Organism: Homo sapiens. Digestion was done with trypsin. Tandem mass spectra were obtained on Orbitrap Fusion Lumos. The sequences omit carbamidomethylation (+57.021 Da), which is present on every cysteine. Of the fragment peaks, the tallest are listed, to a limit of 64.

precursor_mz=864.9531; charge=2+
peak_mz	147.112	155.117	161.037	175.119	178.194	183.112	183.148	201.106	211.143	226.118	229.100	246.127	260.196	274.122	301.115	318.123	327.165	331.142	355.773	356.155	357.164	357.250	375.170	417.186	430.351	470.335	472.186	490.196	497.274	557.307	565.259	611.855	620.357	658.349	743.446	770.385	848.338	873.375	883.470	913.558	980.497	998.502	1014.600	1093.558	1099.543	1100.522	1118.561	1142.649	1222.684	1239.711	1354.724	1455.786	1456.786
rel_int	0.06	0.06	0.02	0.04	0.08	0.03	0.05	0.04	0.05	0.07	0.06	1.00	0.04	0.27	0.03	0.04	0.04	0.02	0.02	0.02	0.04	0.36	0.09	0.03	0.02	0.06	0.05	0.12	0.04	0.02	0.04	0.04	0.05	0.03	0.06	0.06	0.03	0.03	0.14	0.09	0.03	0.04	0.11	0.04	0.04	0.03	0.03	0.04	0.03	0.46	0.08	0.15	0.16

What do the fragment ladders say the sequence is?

The precursor ion (m/z 864.9531, charge 2+) has a neutral mass of 1727.892 Da.

The y series goes from the C-terminus, and its starting value is water plus a proton (19.018):
y1 147.112: +128.094 = K
y2 260.196: +113.084 = L/I
y3 357.250: +97.054 = P
y4 470.335: +113.085 = L/I
y6 743.446: +273.111 = possibly C(+57.02) + L/I, or S + W
y8 913.558: +170.112 = possibly A + V, or G + L/I
y9 1014.600: +101.042 = T
y10 1142.649: +128.049 = Q
y11 1239.711: +97.062 = P
y12 1354.724: +115.013 = D
y13 1455.786: +101.062 = T
The last y ion falls 273.11 short of MH+, which corresponds to possibly C(+57.02) + L/I, or S + W

Beginning at a proton (1.007), read the b ions from the N-terminus:
b2 274.122: +273.115 = possibly C(+57.02) + L/I, or S + W
b3 375.170: +101.048 = T
b4 490.196: +115.026 = D
b ion 873.375: +383.179 = residues left unassigned

b 873.375 plus y 913.558 differs from the neutral mass plus two protons by 57.03 = G
b 873.375 plus y 743.446 differs from the neutral mass plus two protons by 113.09 = L/I

From these steps alone: [273.115 Da]TDPQTGL[273.111 Da]LPLK. Read L as L or I.

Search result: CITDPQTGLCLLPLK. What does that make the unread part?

C(+57.02)I weighs 273.115, for the gap of 273.115.
C(+57.02)L weighs 273.115, for the gap of 273.111.
Its calculated mass is 1727.895 Da, and the precursor gives 1727.892.

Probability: 99%
Ion assignments: 246.127 a2, 1239.711 y11, 357.250 y3, 274.122 b2, 1456.786 y13 M+1, 1455.786 y13, 490.196 b4, 1014.600 y9, 913.558 y8, 375.170 b3, 1354.724 y12, 226.118 int PQ, 470.335 y4, 147.112 y1, 743.446 y6, 183.148 int LP-CO, 472.186 b4-H2O, 620.357 y11++, 211.143 int LP, 327.165 int PQT, 497.274 int PQTGL, 1142.649 y10, 260.196 y2, 873.375 b8, 1222.684 y11-NH3, 331.142 int GLC